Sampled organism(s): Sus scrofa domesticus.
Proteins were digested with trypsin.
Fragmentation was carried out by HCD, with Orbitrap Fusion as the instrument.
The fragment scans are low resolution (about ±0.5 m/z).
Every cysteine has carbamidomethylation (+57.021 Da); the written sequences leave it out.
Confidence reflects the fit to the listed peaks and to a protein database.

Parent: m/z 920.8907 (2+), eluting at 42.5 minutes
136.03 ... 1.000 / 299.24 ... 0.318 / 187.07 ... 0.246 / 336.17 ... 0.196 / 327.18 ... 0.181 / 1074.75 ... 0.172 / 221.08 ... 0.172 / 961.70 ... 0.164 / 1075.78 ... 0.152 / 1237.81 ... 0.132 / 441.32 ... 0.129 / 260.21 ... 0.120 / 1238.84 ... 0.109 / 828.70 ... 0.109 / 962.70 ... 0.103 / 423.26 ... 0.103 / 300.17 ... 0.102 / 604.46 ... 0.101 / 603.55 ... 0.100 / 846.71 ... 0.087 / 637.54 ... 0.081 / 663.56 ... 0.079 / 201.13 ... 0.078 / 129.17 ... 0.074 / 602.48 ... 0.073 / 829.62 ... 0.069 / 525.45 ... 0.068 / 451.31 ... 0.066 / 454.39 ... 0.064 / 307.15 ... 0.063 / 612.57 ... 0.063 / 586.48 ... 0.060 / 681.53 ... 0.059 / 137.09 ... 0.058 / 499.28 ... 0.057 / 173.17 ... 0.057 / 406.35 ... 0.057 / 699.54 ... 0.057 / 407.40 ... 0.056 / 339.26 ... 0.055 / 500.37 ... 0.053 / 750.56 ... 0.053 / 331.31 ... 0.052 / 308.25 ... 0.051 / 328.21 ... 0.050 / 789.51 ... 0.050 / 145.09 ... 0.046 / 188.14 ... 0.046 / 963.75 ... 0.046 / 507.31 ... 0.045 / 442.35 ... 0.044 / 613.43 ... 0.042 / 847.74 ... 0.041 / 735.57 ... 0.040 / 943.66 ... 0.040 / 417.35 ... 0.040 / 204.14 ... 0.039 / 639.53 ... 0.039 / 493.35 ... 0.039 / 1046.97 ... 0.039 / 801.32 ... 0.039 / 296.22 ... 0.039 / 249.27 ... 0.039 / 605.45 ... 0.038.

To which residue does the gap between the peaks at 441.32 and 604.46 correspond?
The distance between the peaks is 163.14, which fits the residue mass of tyrosine (Y), 163.06.

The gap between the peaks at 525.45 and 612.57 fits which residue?
The two peaks differ by 87.12; this matches serine (S), residue mass 87.03.

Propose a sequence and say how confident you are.
TAGHSASSFDIYYYGDS
Conf.: near certain
Other possibilities: none in contention

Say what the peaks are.
136.03,Y immonium
173.17,b2
221.08,y2
260.21,y3-H2O
339.26,a4
423.26,y4-H2O
441.32,y4
442.35,y4 isotope
454.39,b5
507.31,b6-H2O
525.45,b6
586.48,y5-H2O
604.46,y5
605.45,y5 isotope
612.57,b7
681.53,b8-H2O
699.54,b8
828.70,b9-H2O
829.62,b9-H2O isotope
846.71,b9
847.74,b9 isotope
943.66,b10-H2O
961.70,b10
962.70,b10 isotope
1074.75,b11
1237.81,b12
1238.84,b12 isotope

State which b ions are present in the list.
b2, b5, b6, b7, b8, b9, b10, b11 and b12.

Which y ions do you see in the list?
y2, y4 and y5.